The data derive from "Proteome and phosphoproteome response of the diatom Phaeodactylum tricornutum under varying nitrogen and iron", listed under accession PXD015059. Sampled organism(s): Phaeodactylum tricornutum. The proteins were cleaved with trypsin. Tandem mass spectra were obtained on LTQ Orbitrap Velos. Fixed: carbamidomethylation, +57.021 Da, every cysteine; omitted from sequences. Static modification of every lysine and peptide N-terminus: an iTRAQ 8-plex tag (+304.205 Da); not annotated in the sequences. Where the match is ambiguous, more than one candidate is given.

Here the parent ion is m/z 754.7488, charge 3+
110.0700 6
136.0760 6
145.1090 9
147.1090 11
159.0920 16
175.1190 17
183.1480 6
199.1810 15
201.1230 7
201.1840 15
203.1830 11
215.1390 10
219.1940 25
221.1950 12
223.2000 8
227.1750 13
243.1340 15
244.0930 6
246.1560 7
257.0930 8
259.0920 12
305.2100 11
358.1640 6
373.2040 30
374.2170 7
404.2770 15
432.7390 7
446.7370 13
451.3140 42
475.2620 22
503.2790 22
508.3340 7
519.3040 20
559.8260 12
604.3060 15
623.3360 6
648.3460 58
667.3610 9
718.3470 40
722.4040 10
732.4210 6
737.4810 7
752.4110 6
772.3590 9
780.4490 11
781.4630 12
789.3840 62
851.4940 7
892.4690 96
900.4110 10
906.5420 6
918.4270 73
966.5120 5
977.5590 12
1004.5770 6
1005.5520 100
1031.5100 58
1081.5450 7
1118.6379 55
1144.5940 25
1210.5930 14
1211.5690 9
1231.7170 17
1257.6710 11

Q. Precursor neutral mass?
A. Mass (neutral) 2261.225 Da, computed as (m/z − 1.00728) × 3.

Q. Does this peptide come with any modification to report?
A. No modifications to list.

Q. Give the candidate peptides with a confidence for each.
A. VDEPFLLLLEANETQAR, near certain

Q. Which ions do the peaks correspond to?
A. y1 = 175.12 | int LL-28 = 199.18 | int LE-28 = 215.14 | int LL = 227.18 | int LE = 243.13 | int NE = 244.09 | y2 = 246.16 | whole tag = 305.21 | y3 = 374.22 | b1 = 404.28 | y4 = 475.26 | b2 = 519.30 | y5 = 604.31 | b3 = 648.35 | y6 = 718.35 | y7-17 = 772.36 | y7 = 789.38 | b5 = 892.47 | y8-18 = 900.41 | y8 = 918.43 | a6 = 977.56 | b6 = 1005.55 | y9 = 1031.51 | b7 = 1118.64 | y10 = 1144.59 | b8 = 1231.72 | y11 = 1257.67

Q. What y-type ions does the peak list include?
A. y1, y2, y3, y4, y5, y6, y7, y8, y9, y10 and y11.

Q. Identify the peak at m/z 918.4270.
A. m/z 918.4270 = y8; the last 8 residues (EANETQAR), charge 1+.